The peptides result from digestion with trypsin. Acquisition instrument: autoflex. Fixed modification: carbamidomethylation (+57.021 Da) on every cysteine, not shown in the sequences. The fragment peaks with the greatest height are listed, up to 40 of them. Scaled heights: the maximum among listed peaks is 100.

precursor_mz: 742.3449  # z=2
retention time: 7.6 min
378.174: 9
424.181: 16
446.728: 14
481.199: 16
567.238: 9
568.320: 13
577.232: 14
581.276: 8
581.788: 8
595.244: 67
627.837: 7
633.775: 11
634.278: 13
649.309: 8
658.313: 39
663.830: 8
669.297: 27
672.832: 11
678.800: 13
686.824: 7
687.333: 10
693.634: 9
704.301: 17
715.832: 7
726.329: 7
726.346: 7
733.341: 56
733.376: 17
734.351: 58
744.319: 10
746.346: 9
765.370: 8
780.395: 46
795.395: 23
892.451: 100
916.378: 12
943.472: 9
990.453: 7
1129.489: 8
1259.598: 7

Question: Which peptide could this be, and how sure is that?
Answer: HSSTQYPDVNHAK [high, 99%]

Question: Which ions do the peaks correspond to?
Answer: y5 = 568.32; b11^2 = 633.78; b11^2 13C = 634.28; b12^2 = 669.30; b6 = 704.30; precursor-18^2 = 733.34; y7 = 780.40; b8 = 916.38; b10 = 1129.49; y11 = 1259.60

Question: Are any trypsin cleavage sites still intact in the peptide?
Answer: Missed sites: 0.

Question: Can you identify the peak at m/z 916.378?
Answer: At m/z 916.378 the ion is b8, which denotes the first 8 residues (HSSTQYPD), charge 1+.

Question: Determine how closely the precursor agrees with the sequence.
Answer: Expected m/z 742.3499; deviation -6.7 ppm.

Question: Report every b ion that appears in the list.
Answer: b6, b8, b10, b11 and b12.